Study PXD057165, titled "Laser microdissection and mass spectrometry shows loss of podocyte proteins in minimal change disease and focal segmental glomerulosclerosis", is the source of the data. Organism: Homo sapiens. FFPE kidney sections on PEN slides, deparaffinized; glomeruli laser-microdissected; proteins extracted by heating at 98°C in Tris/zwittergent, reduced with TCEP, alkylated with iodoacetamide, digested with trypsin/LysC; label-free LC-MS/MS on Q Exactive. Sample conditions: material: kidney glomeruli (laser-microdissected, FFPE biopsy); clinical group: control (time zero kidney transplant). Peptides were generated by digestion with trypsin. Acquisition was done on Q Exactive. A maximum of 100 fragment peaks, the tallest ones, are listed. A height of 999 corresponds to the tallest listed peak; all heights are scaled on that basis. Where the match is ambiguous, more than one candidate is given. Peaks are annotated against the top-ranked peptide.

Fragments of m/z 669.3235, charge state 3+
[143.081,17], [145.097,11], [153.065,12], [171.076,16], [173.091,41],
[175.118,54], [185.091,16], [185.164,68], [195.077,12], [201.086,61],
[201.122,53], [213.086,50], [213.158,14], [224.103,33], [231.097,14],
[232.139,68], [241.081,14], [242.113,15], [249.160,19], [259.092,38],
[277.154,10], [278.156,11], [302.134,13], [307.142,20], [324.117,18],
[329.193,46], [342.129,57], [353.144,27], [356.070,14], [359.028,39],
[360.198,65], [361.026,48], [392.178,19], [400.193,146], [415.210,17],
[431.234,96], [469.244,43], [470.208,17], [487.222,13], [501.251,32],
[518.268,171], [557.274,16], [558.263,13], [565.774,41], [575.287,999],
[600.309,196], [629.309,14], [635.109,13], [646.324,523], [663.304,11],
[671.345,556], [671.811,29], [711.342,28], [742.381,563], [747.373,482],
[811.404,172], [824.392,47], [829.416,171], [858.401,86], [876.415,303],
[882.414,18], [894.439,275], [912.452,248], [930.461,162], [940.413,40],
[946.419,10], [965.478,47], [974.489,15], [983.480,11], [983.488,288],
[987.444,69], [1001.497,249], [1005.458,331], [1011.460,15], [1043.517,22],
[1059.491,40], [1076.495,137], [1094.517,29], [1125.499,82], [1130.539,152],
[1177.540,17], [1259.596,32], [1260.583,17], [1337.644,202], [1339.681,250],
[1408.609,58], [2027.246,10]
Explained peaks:
m/z 175.118: y1
m/z 232.139: y2
m/z 360.198: y3
m/z 431.234: y4
m/z 518.268: y5
m/z 575.287: y6
m/z 646.324: y7
m/z 747.373: y8
m/z 876.415: y9
m/z 1005.458: y10
m/z 1076.495: y11
m/z 1177.540: y12
m/z 400.193: b4
m/z 487.222: b5
m/z 600.309: b6
m/z 671.345: b7
m/z 742.381: b8
m/z 829.416: b9
m/z 415.210: b9++
m/z 930.461: b10
m/z 1001.497: b11
m/z 501.251: b11++
m/z 1130.539: b12
m/z 565.774: b12++
m/z 557.274: y6-H2O
m/z 558.263: y6-NH3
m/z 858.401: y9-H2O
m/z 987.444: y10-H2O
m/z 811.404: b9-H2O
m/z 912.452: b10-H2O
m/z 983.488: b11-H2O
m/z 671.811: b14-H2O++
m/z 143.081: internal AA
m/z 145.097: internal TA-CO
m/z 173.091: internal TA
m/z 201.086: internal AE
m/z 201.122: internal SL
m/z 213.086: internal ET-H2O
m/z 231.097: internal ET
m/z 241.081: internal EE-H2O
m/z 259.092: internal EE
m/z 302.134: internal TAE
Assignment: RAGN(+0.98)SLAASTAEETAGSAQGR (very likely, 90%)
Mods: deamidation on N4; Error: +1.3 ppm; Intensity explained: 78%; Cleavages seen: 17 of 20; Measured neutral mass: 2004.949 Da; Order taken from the database: R1-N4